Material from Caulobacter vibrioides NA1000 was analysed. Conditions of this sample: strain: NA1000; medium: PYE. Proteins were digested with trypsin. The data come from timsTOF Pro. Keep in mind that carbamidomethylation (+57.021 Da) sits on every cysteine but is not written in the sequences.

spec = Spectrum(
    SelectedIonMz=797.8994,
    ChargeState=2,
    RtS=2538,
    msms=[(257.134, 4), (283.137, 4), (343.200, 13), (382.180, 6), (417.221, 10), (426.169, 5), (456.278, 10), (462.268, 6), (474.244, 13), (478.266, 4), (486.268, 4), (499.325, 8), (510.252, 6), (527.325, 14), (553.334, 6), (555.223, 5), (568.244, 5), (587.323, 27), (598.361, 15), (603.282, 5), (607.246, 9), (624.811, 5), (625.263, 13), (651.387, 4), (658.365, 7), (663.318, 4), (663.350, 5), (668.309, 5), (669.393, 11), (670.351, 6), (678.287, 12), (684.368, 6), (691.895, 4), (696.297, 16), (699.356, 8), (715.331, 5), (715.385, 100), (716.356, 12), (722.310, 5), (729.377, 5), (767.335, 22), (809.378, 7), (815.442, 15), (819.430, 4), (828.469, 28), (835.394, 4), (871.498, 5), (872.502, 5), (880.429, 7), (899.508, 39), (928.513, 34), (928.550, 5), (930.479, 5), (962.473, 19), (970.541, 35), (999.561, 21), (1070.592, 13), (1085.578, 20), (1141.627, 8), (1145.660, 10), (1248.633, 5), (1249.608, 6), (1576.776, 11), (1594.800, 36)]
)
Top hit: AGAFYDAALGALGNQR - confident
Mods: none
Calculated mass: 1593.7900 Da
Precursor error: -3.6 ppm
Intensity explained: 53%
Source protein: Glyoxalase family protein (CCNA_02610, A0A0H3CB31)
Protein's organism: Caulobacter vibrioides
Observed mass: 1593.784 Da
Order not fixed by the main ion series: A1-F4, N14-R16
Interpreted peaks: 417.22 -> y3; 426.17 -> int FYD; 474.24 -> y4; 587.32 -> y5; 607.25 -> b6-H2O; 625.26 -> b6; 658.37 -> y6; 668.31 -> a7; 678.29 -> b7-H2O; 696.30 -> b7; 715.39 -> y7; 767.34 -> b8; 828.47 -> y8; 880.43 -> b9; 899.51 -> y9; 970.54 -> y10; 1085.58 -> y11; 1248.63 -> y12; 1594.80 -> parent